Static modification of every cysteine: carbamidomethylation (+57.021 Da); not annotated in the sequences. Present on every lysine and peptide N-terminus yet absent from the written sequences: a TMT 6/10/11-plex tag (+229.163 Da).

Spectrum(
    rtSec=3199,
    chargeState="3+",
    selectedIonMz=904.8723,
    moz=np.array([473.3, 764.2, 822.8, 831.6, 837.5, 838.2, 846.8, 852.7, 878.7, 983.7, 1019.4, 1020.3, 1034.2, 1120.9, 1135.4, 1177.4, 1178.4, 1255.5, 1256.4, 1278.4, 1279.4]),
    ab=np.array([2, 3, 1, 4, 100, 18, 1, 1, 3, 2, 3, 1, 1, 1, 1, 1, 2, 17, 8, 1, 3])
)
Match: TIPIT[+203.0794]REEKPAVTAAPK
Confidence: 0.15
Lower-ranked matches: TIPITREEKPAVT[+203.0794]AAPK (0.10); T[+203.0794]IPITREEKPAVTAAPK (0.05); anything else (0.70)
Same sequence; the site is what is uncertain.
Measured neutral mass: 2711.595 Da
Annotation (first sequence): {"y2": 473.3}

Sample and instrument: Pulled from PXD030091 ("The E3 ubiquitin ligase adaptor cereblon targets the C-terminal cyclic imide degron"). Species in the dataset: Homo sapiens and Bos taurus. Conditions of this sample: material: eye lens; extract: tryptic peptides, high-pH reversed-phase fraction; fraction: 4. Cleavage enzyme: trypsin. Which instrument and fragmentation? Orbitrap Fusion Lumos and CID. Low-resolution MS/MS; allow 0.5 m/z on fragment masses.